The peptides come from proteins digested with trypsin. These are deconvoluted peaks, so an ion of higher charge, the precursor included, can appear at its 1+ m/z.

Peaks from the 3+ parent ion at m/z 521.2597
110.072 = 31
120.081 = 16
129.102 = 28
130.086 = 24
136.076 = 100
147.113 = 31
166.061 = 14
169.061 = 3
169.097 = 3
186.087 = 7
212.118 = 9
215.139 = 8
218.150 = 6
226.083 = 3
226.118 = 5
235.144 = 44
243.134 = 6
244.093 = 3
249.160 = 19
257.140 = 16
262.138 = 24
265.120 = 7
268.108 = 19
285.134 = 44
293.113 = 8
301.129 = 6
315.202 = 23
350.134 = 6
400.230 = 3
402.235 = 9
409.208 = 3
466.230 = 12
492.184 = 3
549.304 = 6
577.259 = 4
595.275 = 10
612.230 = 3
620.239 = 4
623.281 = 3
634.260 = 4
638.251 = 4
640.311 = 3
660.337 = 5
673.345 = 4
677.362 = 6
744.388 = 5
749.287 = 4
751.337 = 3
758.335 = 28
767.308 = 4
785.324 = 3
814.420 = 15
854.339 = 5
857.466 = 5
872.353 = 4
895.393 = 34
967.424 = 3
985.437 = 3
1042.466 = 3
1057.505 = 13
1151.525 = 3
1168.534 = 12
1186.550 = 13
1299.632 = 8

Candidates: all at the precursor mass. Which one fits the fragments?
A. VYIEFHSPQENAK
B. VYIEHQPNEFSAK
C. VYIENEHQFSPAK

C, sequence VYIENEHQFSPAK.

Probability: 99%
Assignments: imm H = 110.072, imm F = 120.081, y1-H2O = 129.102, y1-NH3 = 130.086, imm Y = 136.076, y1 = 147.113, internal PA = 169.097, internal IE-CO = 215.139, y2 = 218.150, internal EN-H2O = 226.083, a2 = 235.144, internal IE = 243.134, internal EN = 244.093, y3 = 315.202, y4 = 402.235, y5 = 549.304, y6-NH3 = 660.337, y6 = 677.362, y7 = 814.420, y9 = 1057.505, y10-H2O = 1168.534, y10 = 1186.550, y11 = 1299.632